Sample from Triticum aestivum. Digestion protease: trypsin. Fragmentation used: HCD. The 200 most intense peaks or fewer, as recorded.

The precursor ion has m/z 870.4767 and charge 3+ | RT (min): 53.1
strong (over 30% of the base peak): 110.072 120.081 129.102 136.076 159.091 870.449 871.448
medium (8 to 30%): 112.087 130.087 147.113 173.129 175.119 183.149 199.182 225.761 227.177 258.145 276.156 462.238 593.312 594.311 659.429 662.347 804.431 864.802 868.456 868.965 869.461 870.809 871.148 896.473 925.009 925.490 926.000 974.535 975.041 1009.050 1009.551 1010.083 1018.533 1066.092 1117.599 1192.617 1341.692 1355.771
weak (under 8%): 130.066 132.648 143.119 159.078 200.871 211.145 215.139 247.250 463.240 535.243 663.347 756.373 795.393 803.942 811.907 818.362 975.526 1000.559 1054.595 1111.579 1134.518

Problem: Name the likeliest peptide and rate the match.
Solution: ILYLRPPSNTLSHNELVSLWEK, 99%

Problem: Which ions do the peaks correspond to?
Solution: 110.07 immonium H, 112.09 immonium R-NH3, 129.10 y1-H2O, 130.07 y2-NH3^2, 130.09 y1-NH3, 136.08 immonium Y, 147.11 y1, 159.09 immonium W, 199.18 a2, 215.14 int(TL), 227.18 b2, 258.15 y2-H2O, 276.16 y2, 462.24 y3, 463.24 y3 iso1, 659.43 b5, 662.35 y5, 663.35 y5 iso1, 803.94 b14^2, 864.80 precursor-NH3^3, 868.46 b15^2, 868.97 b15^2 iso1, 869.46 b15^2 iso2, 925.01 b16^2, 974.54 b17^2, 975.04 b17^2 iso1, 1009.05 b18-H2O^2, 1009.55 b18-H2O^2 iso1, 1054.60 b9, 1066.09 b19-NH3^2, 1117.60 y9, 1341.69 y11, 1355.77 b12